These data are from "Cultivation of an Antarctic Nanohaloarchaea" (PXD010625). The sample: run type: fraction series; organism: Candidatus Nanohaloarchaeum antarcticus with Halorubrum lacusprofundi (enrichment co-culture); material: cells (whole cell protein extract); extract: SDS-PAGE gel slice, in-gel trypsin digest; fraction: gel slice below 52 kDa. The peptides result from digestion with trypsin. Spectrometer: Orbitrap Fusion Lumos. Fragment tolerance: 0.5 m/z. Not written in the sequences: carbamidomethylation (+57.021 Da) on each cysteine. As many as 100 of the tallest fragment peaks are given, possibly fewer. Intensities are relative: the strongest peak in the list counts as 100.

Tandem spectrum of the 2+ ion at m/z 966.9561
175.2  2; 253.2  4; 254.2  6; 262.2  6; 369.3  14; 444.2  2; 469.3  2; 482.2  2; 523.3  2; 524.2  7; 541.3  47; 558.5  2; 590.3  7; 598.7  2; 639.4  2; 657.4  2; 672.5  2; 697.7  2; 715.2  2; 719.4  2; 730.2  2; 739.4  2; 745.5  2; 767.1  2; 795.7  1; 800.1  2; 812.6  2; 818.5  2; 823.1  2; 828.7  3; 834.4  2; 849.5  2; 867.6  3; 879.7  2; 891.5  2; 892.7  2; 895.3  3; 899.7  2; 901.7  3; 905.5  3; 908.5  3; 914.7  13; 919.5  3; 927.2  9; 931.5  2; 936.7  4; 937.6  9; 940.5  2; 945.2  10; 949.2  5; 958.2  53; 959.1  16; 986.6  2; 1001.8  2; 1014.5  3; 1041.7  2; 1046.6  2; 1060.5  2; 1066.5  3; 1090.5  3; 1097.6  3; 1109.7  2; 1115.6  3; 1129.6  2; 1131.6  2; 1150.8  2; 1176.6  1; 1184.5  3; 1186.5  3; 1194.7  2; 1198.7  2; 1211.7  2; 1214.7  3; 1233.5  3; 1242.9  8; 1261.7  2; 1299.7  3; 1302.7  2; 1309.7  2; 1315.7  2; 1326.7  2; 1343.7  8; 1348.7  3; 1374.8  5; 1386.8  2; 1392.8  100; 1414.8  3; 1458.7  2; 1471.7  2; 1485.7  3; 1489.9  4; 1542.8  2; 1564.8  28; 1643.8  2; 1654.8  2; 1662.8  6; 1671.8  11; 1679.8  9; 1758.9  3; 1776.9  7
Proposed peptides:
- RPDGDPTQFTVEAAGESR - 0.99
Modified residues: none | Molecular formula: C80H125N25O31 | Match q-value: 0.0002 | Stretches of unproven order: G4-D5, P6-T7
Fragment ions:
* 175.2 = y1
* 254.2 = b2
* 262.2 = y2
* 369.3 = b3
* 523.3 = b5-H2O
* 524.2 = b5-NH3
* 541.3 = b5
* 590.3 = y6
* 719.4 = y7
* 818.5 = y8
* 867.6 = b8
* 919.5 = y9
* 958.2 = precursor-H2O++
* 1014.5 = b9
* 1066.5 = y10
* 1097.6 = b10-H2O
* 1115.6 = b10
* 1194.7 = y11
* 1214.7 = b11
* 1315.7 = a12
* 1326.7 = b12-NH3
* 1343.7 = b12
* 1374.8 = y13-H2O
* 1392.8 = y13
* 1414.8 = b13
* 1485.7 = b14
* 1489.9 = y14-H2O
* 1542.8 = b15
* 1564.8 = y15
* 1643.8 = a16
* 1654.8 = b16-NH3
* 1662.8 = y16-NH3
* 1671.8 = b16
* 1679.8 = y16
* 1776.9 = y17